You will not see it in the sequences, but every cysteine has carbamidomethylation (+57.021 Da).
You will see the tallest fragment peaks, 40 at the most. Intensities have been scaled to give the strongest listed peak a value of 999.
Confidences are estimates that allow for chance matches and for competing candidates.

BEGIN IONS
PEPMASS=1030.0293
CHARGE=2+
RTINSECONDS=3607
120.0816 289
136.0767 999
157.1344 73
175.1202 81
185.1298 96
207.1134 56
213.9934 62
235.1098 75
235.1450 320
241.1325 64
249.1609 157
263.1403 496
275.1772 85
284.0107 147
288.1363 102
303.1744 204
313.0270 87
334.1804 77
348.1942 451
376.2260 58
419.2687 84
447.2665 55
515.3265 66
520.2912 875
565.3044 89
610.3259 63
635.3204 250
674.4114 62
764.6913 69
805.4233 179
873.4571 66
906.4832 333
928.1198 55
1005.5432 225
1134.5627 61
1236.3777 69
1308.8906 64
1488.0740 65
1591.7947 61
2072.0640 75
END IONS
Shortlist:
1) LAYVYLDSEVTGLDTRPF (secure, 99%)
Formula: C95H143N21O30
Precursor error: +6.3 ppm
Bonds covered: 10 of 17
Order taken from the database: L1-A2, L6-E9, G12-L13, T15-R16, P17-F18
Peak labels: 263.14 (y2 +PF); 520.29 (y4 +TR); 635.32 (y5 +D); 805.42 (y7 +GL); 906.48 (y8 +T); 1005.54 (y9 +V); 185.13 (b2 +LA); 348.19 (b3 +Y); 447.27 (b4 +V); 610.33 (b5 +Y); 157.13 (a2); 419.27 (a4); 207.11 (internal AY-CO); 235.11 (internal AY); 334.18 (internal AYV); 376.23 (internal VYL); 120.08 (immonium F); 136.08 (immonium Y)

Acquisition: Source organism: Homo sapiens. Fragmentation by HCD.